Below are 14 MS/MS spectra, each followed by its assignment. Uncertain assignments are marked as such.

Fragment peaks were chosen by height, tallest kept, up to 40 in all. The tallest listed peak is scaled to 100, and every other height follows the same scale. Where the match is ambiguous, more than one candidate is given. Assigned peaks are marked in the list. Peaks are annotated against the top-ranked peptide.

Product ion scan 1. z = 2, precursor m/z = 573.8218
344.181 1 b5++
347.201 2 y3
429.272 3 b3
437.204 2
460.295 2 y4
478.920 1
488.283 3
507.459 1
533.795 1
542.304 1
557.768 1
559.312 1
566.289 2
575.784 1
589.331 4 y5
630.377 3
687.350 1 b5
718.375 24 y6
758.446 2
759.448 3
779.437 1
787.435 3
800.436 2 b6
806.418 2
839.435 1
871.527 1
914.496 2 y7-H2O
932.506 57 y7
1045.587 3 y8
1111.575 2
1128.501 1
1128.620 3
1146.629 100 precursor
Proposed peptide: TIK(hib)EELATR
Confidence in the match: 0.90
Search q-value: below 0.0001
From protein: TATA element modulatory factor (Tmf1, B9EKI3)
Species: Mus musculus
Measured neutral mass: 1145.629 Da
Stretches of unproven order: A7-R9

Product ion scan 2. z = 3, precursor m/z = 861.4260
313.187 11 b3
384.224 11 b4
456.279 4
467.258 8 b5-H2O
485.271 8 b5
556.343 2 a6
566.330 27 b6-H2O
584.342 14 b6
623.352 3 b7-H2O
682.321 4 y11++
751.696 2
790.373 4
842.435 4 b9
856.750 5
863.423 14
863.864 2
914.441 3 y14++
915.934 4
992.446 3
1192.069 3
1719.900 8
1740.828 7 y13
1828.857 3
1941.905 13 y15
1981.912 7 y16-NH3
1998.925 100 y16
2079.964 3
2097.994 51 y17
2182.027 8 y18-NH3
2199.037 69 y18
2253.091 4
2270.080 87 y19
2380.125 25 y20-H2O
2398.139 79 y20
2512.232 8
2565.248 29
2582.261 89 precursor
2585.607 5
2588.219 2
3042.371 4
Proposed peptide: ALQATVGNSYK(hib)C(cam)NTEEHIFVSK
Confidence in the match: 0.40
Measured neutral mass: 2581.256 Da

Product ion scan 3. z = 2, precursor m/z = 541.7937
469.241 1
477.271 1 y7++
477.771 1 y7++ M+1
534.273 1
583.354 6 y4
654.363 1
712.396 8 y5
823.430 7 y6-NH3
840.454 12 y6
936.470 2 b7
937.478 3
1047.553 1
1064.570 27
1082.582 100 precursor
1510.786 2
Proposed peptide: EIQEHVK(lac)K
Confidence in the match: 0.70
Measured neutral mass: 1081.573 Da

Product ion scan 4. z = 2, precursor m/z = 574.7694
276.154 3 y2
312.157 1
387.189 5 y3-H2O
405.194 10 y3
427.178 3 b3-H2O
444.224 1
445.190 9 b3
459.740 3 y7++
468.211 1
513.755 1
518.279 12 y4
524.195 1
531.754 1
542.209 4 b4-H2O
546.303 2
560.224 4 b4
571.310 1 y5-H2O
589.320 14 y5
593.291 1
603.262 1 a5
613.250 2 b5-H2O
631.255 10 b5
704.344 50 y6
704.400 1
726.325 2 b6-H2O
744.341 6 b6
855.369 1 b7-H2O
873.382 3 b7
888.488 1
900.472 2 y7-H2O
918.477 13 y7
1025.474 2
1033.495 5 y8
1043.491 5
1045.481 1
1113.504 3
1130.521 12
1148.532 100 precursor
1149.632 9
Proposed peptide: DDK(hib)DAIEEK
Confidence in the match: 0.90
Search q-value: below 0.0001
From protein: Lon protease homolog, mitochondrial (Lonp1, Q8CGK3)
Species: Mus musculus
Measured neutral mass: 1147.524 Da
Stretches of unproven order: E8-K9

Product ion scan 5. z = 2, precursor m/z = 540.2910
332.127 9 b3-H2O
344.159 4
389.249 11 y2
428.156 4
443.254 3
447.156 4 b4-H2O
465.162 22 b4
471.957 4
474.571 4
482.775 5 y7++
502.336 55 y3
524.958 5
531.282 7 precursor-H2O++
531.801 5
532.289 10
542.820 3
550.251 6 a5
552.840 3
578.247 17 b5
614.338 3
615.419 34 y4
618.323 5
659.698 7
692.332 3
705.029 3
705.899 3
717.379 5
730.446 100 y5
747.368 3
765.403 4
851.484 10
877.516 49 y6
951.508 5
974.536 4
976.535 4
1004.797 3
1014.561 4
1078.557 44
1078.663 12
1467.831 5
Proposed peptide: DSFDIIK(hib)R
Confidence in the match: 0.90
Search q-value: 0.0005
From protein: Fibulin-1 (Fbln1, Q08879)
Species: Mus musculus
Measured neutral mass: 1078.567 Da
Stretches of unproven order: K7-R8

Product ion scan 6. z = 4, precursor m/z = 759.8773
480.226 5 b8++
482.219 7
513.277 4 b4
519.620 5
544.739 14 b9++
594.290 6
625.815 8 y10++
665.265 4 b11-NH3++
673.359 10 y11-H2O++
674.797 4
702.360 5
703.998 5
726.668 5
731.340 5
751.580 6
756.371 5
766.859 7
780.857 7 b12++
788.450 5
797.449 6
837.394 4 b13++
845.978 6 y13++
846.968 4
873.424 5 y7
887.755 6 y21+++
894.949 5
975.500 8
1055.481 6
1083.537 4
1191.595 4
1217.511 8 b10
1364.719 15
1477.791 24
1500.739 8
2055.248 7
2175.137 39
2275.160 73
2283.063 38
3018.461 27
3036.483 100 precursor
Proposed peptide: YVLHC(cam)QGTEEEK(hib)ILYLTPEQEKDK
Confidence in the match: 0.35
Measured neutral mass: 3035.480 Da

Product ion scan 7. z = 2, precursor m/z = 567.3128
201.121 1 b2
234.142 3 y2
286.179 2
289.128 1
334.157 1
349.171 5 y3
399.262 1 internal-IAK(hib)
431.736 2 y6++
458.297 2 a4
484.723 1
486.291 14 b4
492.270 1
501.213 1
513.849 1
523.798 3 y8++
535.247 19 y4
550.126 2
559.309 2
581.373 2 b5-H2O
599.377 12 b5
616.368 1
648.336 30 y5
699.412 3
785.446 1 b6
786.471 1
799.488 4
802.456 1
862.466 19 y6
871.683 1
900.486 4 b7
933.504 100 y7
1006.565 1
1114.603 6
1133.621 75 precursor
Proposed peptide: SIAK(hib)LWDSK
Confidence in the match: 0.90
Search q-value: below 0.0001
From protein: U4/U6 small nuclear ribonucleoprotein Prp31 (Prpf31, Q8CCF0)
Species: Mus musculus
Measured neutral mass: 1132.611 Da
Stretches of unproven order: S8-K9

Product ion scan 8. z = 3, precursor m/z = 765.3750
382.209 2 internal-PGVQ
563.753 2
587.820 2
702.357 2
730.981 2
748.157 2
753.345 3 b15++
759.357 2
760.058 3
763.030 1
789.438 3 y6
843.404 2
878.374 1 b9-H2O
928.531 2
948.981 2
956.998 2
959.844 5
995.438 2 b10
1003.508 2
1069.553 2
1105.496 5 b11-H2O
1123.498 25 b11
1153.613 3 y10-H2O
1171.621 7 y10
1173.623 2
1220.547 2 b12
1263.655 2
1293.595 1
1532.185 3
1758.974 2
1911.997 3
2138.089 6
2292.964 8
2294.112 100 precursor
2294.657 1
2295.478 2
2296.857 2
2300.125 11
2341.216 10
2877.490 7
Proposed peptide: ETGTEHSPGVQPADVK(hib)EVAEK
Confidence in the match: 0.35
Measured neutral mass: 2293.103 Da

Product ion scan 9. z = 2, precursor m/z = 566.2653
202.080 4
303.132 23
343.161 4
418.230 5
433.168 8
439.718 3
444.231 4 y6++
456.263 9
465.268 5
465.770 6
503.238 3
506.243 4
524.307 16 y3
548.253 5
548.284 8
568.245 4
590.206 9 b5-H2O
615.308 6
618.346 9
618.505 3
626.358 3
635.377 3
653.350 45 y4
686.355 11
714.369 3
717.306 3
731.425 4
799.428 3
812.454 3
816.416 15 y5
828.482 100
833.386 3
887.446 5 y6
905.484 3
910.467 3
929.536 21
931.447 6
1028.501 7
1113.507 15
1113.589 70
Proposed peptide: EDAYEYK(hib)K
Confidence in the match: 0.70
Other candidates: EDAYEYKK(hib), probability 0.20
From protein: U3 small nucleolar ribonucleoprotein protein MPP10 (Mphosph10, Q810V0)
Species: Mus musculus
Measured neutral mass: 1130.516 Da

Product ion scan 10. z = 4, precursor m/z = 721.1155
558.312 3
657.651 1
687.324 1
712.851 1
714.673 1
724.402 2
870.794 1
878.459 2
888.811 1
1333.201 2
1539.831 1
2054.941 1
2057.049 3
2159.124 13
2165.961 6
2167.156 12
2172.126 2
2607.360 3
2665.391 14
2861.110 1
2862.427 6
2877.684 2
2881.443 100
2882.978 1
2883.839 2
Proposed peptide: unknown
Measured neutral mass: 2880.433 Da

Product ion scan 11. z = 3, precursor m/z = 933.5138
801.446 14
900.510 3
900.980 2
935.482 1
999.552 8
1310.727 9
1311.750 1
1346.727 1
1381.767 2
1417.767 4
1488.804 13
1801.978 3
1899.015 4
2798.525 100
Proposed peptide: no confident match
Measured neutral mass: 2797.520 Da

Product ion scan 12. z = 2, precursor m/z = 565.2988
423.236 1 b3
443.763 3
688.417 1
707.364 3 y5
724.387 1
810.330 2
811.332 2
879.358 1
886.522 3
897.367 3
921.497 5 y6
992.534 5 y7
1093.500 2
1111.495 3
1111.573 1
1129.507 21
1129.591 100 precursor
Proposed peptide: HAK(hib)WFQAR
Confidence in the match: 0.25
Other candidates: HAITC(cam)KLMR, probability 0.15
Measured neutral mass: 1128.583 Da

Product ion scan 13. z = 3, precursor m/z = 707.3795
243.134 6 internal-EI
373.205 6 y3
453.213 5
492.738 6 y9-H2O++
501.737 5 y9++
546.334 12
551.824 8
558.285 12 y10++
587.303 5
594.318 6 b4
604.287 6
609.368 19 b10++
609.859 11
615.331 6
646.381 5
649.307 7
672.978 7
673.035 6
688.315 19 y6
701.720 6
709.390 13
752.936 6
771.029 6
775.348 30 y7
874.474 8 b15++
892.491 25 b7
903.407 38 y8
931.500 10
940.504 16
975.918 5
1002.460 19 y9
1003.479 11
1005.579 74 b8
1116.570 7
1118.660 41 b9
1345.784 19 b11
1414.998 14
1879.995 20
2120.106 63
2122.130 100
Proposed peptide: LHK(hib)EIGQLIVQSAEDPEK
Confidence in the match: 0.35
Measured neutral mass: 2119.117 Da

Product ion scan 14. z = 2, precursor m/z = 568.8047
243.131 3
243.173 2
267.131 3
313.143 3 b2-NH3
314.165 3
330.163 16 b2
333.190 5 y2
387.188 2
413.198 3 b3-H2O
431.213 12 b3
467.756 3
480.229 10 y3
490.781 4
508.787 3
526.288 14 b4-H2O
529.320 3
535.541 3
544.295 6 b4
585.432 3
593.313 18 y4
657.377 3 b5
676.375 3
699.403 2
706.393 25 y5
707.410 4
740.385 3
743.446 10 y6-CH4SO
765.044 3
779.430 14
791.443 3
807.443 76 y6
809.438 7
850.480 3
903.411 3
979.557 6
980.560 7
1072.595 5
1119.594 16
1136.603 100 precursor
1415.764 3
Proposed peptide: DK(hib)TIIM(ox)WK
Confidence in the match: 0.90
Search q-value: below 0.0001
From protein: Small ribosomal subunit protein RACK1 (Rack1, P68040)
Species: Mus musculus
Measured neutral mass: 1135.595 Da
Stretches of unproven order: D1-K2, W7-K8

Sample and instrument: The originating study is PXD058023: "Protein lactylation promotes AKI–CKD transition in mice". Species: Mus musculus. Digest: trypsin. For these measurements the instrument was timsTOF Pro. The peak lists were processed by MaxQuant, which moves fragments of known charge to their 1+ m/z.